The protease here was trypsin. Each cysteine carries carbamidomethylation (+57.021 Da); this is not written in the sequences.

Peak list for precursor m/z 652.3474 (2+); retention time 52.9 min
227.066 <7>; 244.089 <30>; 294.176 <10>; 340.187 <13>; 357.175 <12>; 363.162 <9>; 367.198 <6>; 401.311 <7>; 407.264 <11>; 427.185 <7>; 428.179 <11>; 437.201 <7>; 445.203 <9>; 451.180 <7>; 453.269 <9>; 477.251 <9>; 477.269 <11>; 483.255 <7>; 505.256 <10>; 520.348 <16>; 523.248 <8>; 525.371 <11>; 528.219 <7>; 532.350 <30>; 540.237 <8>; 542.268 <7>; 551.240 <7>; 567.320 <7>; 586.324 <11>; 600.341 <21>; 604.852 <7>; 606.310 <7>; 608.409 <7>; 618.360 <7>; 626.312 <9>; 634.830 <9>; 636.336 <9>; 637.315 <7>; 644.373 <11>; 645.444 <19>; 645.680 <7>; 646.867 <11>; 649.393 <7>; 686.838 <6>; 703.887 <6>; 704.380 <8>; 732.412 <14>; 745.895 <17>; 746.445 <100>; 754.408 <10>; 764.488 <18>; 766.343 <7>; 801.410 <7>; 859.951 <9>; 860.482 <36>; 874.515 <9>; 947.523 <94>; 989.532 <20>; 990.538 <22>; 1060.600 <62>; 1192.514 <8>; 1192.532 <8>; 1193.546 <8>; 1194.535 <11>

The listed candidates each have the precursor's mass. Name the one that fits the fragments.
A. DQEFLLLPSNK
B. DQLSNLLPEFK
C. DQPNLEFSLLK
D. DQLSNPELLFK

Chosen: D (DQLSNPELLFK).

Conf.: almost certain
Ions assigned: 294.18 y2; 407.26 y3; 520.35 y4; 649.39 y5; 746.45 y6; 860.48 y7; 947.52 y8; 1060.60 y9; 244.09 b2; 357.18 b3; 586.32 y10-NH3++; 227.07 b2-NH3; 427.19 b4-NH3; 540.24 b5-H2O; 766.34 b7-H2O; 340.19 int PEL; 428.18 int SNPE; 453.27 int PELL; 600.34 int PELLF